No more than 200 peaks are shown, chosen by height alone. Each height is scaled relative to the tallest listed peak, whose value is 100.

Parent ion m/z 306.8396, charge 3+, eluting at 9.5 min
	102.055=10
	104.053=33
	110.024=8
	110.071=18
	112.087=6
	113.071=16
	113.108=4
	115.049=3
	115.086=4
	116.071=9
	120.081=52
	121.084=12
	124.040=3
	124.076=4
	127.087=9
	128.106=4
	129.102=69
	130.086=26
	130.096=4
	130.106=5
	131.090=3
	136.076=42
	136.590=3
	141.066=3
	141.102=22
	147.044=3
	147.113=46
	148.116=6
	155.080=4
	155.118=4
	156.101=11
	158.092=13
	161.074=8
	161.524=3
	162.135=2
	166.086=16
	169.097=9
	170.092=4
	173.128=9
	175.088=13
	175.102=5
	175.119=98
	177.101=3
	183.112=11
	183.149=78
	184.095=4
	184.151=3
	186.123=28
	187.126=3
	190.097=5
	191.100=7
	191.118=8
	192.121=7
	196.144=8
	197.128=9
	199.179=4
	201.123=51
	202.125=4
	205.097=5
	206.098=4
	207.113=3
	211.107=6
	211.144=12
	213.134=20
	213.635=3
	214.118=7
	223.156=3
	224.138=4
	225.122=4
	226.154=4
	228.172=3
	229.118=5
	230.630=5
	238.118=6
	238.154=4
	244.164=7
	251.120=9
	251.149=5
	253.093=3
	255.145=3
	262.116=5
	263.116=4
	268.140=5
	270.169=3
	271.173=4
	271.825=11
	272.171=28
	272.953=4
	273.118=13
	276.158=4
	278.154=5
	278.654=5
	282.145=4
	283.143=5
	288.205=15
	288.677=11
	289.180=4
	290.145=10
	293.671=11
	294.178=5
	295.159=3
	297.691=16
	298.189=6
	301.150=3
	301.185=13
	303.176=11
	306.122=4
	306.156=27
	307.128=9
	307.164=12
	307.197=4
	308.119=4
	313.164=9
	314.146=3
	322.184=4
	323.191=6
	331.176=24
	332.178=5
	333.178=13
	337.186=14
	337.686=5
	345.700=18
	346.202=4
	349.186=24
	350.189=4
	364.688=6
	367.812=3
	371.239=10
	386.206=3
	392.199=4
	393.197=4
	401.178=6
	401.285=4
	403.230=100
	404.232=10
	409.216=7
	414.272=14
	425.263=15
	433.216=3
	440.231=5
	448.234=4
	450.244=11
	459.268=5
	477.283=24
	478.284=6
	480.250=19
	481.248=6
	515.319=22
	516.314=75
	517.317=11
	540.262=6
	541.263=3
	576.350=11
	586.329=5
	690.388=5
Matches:
#1 KGGPVFGEK	95%
Theoretical neutral mass: 917.4971 Da
Precursor mass error: -0.1 ppm
Matched intensity: 19%
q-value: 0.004
From protein: Protein O-linked-mannose beta-1,2-N-acetylglucosaminyltransferase 1 (POMGNT1, Q8WZA1)
Precursor neutral mass: 917.497 Da
Labelled peaks: y1+ 147.113, y2+ 276.158, y3+ 333.178, y4+ 480.250, b2+ 186.123, b6+ 586.329, b6++ 293.671, b7++ 322.184, y1-H2O+ 129.102, y1-NH3+ 130.086, b2-NH3+ 169.097, b3-H2O++ 113.071, immonium E 102.055, immonium F 120.081, immonium F 13C 121.084, y1-H2O+ 13C 130.106, y1-NH3+ 13C 131.090, y1+ 13C 148.116, b2+ 13C 187.126

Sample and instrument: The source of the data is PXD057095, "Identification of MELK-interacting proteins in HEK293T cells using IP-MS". The analysed material came from Homo sapiens. Experimental condition: strain: HEK293T; material: cell lysate; extract: anti-FLAG immunoprecipitate, 3×FLAG peptide eluate; time: 48 h after transfection. Enzyme used for proteolysis: trypsin. Instrument = Q Exactive HF; fragmentation = HCD.